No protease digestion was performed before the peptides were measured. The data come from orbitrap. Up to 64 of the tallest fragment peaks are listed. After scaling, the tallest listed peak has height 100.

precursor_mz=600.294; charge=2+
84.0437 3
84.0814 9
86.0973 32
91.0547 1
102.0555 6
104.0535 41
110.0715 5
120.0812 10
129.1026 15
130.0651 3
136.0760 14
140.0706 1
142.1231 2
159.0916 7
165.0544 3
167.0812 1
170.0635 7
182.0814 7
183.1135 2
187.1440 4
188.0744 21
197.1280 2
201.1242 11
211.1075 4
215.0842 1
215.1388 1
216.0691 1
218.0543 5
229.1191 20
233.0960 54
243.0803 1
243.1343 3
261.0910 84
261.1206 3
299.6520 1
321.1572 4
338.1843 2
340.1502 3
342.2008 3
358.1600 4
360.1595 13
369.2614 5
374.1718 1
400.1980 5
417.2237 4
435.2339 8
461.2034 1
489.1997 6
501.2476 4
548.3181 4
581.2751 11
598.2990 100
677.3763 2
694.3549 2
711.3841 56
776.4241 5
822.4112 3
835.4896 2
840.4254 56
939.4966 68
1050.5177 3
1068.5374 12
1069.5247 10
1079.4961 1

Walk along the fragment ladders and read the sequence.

In neutral form, the 2+ precursor at m/z 600.294 has a mass of 1198.573 Da.

y series (read from the C-terminus; start 19.018, water plus a proton):
y1 182.0814: +163.0636 = Y
y2 338.1843: +156.1029 = R
y3 501.2476: +163.0633 = Y
y4 598.2990: +97.0514 = P
y5 711.3841: +113.0851 = L/I
y6 840.4254: +129.0413 = E
y7 939.4966: +99.0712 = V
y8 1068.5374: +129.0408 = E
The last y ion falls 131.04 short of MH+, which corresponds to M

b ions in order from the N-terminus, measured from a proton (1.007):
b2 261.0910: +260.0837 = a gap that could be E + M
b3 360.1595: +99.0685 = V
b4 489.1997: +129.0402 = E

The peptide comes out as MEVELPYRY, calculated mass 1198.569 Da. The ladders do not distinguish L from I.

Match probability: 99%
Labelled peaks: 84.0437 is imm(E-H2O) | 86.0973 is imm(L/I) | 102.0555 is imm(E) | 104.0535 is imm(M) | 136.0760 is imm(Y) | 182.0814 is y1 | 201.1242 is EV-CO internal | 211.1075 is EV-H2O internal | 215.1388 is EL-CO internal | 229.1191 is EV internal | 233.0960 is a2 | 243.0803 is b2-H2O | 243.1343 is EL internal | 261.0910 is b2 | 299.6520 is y4(2+) | 321.1572 is y2-NH3 | 338.1843 is y2 | 340.1502 is EVE-H2O internal | 342.2008 is VEL internal | 358.1600 is EVE internal | 360.1595 is b3 | 417.2237 is PYR internal | 461.2034 is a4 | 489.1997 is b4 | 501.2476 is y3 | 581.2751 is y4-NH3 | 598.2990 is y4 | 694.3549 is y5-NH3 | 711.3841 is y5 | 822.4112 is y6-H2O | 840.4254 is y6 | 939.4966 is y7 | 1050.5177 is y8-H2O | 1068.5374 is y8